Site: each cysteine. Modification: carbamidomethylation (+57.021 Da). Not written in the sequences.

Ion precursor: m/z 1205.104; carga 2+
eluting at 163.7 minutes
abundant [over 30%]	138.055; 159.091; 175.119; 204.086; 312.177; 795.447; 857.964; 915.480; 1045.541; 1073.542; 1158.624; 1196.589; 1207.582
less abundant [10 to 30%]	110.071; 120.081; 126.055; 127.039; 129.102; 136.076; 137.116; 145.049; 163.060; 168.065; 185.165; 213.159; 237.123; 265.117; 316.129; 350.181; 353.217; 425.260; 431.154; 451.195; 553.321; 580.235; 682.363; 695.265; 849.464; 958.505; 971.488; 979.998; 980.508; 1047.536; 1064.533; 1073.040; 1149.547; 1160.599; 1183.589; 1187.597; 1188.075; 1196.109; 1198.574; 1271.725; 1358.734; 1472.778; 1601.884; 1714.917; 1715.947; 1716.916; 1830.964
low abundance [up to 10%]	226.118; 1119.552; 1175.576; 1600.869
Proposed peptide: TYWEDNKNSLISYLEQIHR [confident]
Elemental formula: C108H161N29O34; Theoretical neutral mass: 2408.1761 Da; Bonds covered: 17 of 18; Order not fixed by the main ion series: T1-Y2
Fragment assignments: 857.964: y14 2+ | 1045.541: y8 | 1196.589: p-NH3 2+ | 175.119: y1 | 159.091: immonium W | 1073.542: y17 2+ iso1 | 312.177: y2 | 915.480: y15 2+ | 1158.624: y9 | 795.447: y6 | 1472.778: y12 | 1358.734: y11 | 1073.040: y17 2+ | 553.321: y4 | 265.117: b2 | 110.071: immonium H | 980.508: y16 2+ iso1 | 237.123: a2 | 682.363: y5 | 958.505: y7 | 1714.917: y14 | 1064.533: y17-NH3 2+ | 316.129: int WE | 695.265: b5 | 431.154: int WED | 136.076: immonium Y | 1601.884: y13 iso1 | 580.235: b4 | 1271.725: y10 | 425.260: y3 | 971.488: y16-NH3 2+ | 849.464: y14-NH3 2+ | 979.998: y16 2+ | 451.195: b3 | 1600.869: y13

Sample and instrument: The sample is from Homo sapiens. The sample: material: prostate tissue (FFPE radical prostatectomy); extract: whole cell protein extract, SAX fractionated; method: Super-SILAC spike-in reference, Q Exactive. Cleaved with trypsin. These are HCD spectra.